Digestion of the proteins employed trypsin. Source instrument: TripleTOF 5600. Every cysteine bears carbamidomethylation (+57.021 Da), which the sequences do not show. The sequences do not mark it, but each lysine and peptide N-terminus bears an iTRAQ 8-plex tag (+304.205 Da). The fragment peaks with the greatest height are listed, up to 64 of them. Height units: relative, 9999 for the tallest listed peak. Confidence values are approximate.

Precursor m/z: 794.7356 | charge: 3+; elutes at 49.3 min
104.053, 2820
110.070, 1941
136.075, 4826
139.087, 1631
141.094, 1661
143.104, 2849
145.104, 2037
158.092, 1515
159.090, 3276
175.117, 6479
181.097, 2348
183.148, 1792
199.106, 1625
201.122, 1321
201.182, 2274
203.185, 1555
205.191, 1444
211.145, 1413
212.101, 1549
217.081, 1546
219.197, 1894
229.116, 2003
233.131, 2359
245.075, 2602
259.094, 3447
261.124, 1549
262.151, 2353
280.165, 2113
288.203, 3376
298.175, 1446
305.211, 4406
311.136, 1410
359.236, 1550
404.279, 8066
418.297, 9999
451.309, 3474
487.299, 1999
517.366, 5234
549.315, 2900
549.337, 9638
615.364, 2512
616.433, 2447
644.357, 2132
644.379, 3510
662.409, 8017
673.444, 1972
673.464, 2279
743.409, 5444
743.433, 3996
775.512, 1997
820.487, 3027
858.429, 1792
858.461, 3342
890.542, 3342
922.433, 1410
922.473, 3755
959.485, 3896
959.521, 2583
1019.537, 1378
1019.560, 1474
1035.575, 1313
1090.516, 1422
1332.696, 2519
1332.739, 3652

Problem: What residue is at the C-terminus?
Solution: Arginine, written R.

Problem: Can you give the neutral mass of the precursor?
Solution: 2381.185 Da [(m/z − 1.00728) × 3].

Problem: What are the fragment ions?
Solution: 418.30 b1, 549.34 b2, 662.41 b3, 175.12 y1, 743.41 y7, 305.21 intact tag, 959.49 y9, 288.20 y2, 890.54 b5, 104.05 immonium M, 615.36 y5, 487.30 y4, 775.51 b4, 858.43 y8, 359.24 y3, 158.09 y1-NH3, 1019.56 b6, 1090.52 y10

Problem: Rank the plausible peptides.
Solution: IMILDEADSMTDGAQQALR - firm